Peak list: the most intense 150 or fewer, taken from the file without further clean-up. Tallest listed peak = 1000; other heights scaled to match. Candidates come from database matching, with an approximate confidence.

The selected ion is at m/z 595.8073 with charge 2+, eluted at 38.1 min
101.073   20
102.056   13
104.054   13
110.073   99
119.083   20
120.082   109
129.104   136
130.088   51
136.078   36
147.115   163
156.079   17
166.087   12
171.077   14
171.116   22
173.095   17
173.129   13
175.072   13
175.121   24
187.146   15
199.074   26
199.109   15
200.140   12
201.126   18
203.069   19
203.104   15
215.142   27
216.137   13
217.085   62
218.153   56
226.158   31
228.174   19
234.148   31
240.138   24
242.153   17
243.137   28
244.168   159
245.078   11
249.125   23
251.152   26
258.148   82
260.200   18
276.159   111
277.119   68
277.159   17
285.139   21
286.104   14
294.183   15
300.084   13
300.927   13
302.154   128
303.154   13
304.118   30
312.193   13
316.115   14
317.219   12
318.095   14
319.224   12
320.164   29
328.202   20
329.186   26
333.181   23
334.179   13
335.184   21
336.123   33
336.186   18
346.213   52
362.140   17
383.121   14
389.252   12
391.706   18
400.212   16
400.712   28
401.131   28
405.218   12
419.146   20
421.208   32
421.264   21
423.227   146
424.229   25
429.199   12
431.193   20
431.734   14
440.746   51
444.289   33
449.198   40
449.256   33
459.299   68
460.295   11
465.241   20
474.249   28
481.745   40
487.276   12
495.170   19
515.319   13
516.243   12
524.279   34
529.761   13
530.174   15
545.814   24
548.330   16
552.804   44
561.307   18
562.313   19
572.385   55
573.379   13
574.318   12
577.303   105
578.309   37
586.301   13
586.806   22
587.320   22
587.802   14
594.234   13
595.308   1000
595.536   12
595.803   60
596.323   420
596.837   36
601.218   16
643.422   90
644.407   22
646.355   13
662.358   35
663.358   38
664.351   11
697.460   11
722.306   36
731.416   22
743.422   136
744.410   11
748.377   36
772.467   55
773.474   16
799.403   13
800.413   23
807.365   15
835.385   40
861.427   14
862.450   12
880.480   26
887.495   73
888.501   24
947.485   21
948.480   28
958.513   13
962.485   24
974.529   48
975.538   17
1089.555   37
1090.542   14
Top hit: TN[+0.9840]SDEALLQAK (confidence 0.99)
PTMs: deamidation on N2
Calculated monoisotopic mass: 1189.5826 Da
Error: +14.6 ppm
Intensity explained: 22%
Backbone bonds with an ion: 10 of 10
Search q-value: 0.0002
Stretches of unproven order: none
Matched peaks:
147.115,y1
218.153,y2
346.213,y3
459.299,y4
572.385,y5
643.422,y6
772.467,y7
887.495,y8
974.529,y9
1089.555,y10
217.085,b2
304.118,b3
419.146,b4
129.104,y1-H2O
130.088,y1-NH3
200.140,y2-H2O
201.126,y2-NH3
328.202,y3-H2O
329.186,y3-NH3
199.074,b2-H2O
286.104,b3-H2O
401.131,b4-H2O
601.218,b6-H2O
586.806,parent-H2O²⁺
595.803,parent²⁺
300.084,int N[+0.9840]SD-H2O
318.095,int N[+0.9840]SD
101.073,imm. Q
102.056,imm. E
773.474,y7 M+1
888.501,y8 M+1
975.538,y9 M+1

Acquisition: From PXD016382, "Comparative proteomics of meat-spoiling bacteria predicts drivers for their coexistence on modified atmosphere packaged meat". Sample conditions: material: bacterial cells; medium: meat simulation medium; time: exponential growth phase. Cleavage enzyme: trypsin. Instrument: Q Exactive HF-X; fragmentation: HCD.